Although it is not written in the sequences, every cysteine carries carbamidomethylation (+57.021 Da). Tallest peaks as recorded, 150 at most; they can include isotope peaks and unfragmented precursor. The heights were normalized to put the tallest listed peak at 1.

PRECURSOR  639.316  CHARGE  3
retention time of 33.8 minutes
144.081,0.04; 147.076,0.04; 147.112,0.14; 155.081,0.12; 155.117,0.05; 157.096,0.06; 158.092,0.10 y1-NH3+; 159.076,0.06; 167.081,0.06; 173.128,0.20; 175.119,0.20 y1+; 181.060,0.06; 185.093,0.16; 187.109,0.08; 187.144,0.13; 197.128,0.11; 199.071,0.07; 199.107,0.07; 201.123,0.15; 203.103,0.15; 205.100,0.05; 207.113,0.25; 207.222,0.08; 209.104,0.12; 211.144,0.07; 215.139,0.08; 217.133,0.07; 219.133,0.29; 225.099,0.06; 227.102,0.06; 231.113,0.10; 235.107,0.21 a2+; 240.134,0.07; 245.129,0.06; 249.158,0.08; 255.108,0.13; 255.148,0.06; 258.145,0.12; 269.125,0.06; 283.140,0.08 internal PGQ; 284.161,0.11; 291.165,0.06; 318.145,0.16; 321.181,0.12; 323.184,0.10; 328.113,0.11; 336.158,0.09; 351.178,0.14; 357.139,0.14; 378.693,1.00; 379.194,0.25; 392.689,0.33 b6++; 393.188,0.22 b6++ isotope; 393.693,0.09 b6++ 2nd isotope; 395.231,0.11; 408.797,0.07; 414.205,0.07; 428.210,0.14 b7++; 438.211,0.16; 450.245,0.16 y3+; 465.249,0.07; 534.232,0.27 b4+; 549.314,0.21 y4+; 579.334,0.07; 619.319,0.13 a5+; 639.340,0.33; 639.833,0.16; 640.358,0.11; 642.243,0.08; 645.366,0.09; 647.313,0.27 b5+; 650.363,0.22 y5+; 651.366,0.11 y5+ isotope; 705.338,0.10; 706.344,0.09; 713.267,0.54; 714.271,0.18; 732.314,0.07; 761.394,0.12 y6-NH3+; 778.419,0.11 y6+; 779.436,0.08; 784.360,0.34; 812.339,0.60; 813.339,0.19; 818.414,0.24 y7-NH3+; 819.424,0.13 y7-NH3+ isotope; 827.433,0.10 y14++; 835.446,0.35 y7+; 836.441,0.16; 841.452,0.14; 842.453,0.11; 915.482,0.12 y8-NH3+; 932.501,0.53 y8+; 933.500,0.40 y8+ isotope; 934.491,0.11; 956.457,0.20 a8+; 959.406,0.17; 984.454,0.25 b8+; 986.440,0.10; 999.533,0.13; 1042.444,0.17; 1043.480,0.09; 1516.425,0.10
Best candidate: DFDRLHAEPGQTVQFR
Posterior probability: 99%
Mods: none
Molecular formula: C84H126N26O26
Calculated monoisotopic mass: 1914.9337 Da
Explained intensity: 33%
Backbone bonds with an ion: 12 of 15
From protein: Beta-glucosidase cel3A (MMYC01_203189, A0A175WCP3)
Position in protein: 813-828
Residues whose order the peaks leave open: D1-F2, D3-R4, Q14-F15

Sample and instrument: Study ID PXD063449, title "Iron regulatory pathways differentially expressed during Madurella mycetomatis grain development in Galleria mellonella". Sample: Madurella mycetomatis. Proteins were proteolysed with trypsin. The fragmentation method was HCD, and the measurements were made on Q Exactive.